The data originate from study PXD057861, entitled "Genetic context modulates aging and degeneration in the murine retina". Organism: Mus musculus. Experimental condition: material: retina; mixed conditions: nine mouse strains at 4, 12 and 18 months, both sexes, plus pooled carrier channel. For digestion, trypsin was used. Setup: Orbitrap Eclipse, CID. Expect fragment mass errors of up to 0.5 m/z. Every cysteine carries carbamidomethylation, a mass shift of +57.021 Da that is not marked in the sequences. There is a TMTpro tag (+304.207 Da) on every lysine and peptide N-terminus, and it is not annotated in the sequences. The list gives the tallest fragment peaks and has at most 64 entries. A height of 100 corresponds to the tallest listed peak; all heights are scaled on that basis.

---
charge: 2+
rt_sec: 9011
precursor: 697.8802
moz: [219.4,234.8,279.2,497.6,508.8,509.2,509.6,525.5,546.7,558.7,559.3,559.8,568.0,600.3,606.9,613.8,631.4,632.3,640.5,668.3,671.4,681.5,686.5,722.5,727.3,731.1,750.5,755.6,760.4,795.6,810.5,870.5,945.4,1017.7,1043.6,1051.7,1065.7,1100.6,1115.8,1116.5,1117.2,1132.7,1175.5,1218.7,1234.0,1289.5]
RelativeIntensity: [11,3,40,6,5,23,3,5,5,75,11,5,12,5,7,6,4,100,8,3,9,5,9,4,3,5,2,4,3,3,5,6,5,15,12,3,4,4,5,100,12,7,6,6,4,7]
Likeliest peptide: SIYSDFVFL
ID confidence: 99%
Formula: C62[13C]7H100N10[15N]2O18
Precursor error: +0.3 ppm
Cleavages seen: 5 of 8
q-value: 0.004
Species: Mus musculus
Specificity: one end was not made by the enzyme
Labelled peaks:
y2: 279.2
y4: 525.5
b3: 668.3
y6: 727.3
b4: 755.6
b5: 870.5
b6: 1017.7
b7: 1116.5